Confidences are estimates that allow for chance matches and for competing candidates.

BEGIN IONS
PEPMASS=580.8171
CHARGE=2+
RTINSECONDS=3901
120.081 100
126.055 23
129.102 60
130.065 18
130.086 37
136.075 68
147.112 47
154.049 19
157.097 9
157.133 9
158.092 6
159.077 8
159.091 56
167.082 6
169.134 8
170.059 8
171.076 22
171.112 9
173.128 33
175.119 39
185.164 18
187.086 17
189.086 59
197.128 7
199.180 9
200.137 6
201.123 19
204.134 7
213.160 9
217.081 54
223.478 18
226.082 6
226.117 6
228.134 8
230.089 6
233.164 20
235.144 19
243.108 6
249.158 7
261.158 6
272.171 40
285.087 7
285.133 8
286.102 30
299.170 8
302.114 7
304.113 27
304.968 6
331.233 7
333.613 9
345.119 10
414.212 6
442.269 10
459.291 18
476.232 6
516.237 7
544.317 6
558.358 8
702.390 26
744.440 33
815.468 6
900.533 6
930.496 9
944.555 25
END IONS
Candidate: SESIWVQALK [near certain]
Modified residues: none; Elemental formula: C53H85N13O16; Monoisotopic mass: 1159.6237 Da; Mass error: -3.5 ppm; Bonds covered: 7 of 9; Source protein: Neurobeachin (Nbea, Q9EPN1); Species: Mus musculus
Peak assignments: 129.10 [y1-H2O], 130.09 [y1-NH3], 147.11 [y1], 159.09 [immonium W], 189.09 [a2], 217.08 [b2], 286.10 [b3-H2O], 299.17 [internal-VQA], 304.11 [b3], 331.23 [y3], 414.21 [internal-WVQ], 442.27 [y4-NH3], 459.29 [y4], 558.36 [y5], 744.44 [y6], 944.56 [y8]

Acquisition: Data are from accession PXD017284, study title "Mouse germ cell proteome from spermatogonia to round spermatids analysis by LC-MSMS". Organism(s): Mus musculus. Sample details: material: male germ cells; fraction: fraction 3. The digesting enzyme was trypsin. Instrument used: Q Exactive HF. Fragmentation used: HCD.